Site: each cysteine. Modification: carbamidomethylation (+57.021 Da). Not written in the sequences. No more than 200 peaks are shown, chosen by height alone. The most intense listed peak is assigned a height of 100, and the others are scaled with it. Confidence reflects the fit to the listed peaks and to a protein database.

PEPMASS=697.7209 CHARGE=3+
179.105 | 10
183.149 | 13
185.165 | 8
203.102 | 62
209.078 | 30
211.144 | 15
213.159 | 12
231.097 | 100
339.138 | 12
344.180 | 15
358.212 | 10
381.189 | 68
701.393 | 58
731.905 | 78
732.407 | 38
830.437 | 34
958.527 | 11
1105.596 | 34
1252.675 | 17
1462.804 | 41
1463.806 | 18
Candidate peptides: {"TELVSVPIFFKEPTQISR": "high"}
Mods: none | Elemental formula: C97H155N23O28 | Protein match: Uncharacterized protein (CHLRE_08g359600v5, A0A2K3DGF2) | Protein positions: 719-736 | Measured neutral mass: 2090.141 Da | Order taken from the database: T1-E2, V4-V6, P7-I8, P13-R18
Assignments: 183.149 is internal-PI-CO | 185.165 is internal-LV-CO | 203.102 is a(2) | 211.144 is internal-PI | 213.159 is internal-LV | 231.097 is b(2) | 344.180 is b(3) | 358.212 is y(3)-NH3 | 701.393 is y(6) | 731.905 is y(12)(2+) | 732.407 is y(12)(2+) iso1 | 830.437 is y(7) | 958.527 is y(8) | 1105.596 is y(9) | 1252.675 is y(10) | 1462.804 is y(12) | 1463.806 is y(12) iso1

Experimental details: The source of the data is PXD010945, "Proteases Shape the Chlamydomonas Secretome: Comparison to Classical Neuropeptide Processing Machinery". The sample was obtained from Chlamydomonas reinhardtii. Conditions of this sample: material: soluble secretome of mating gametes; extract: SDS-PAGE gel slice, tryptic digest. Proteolysis was carried out with trypsin. MS/MS acquired on Orbitrap Fusion.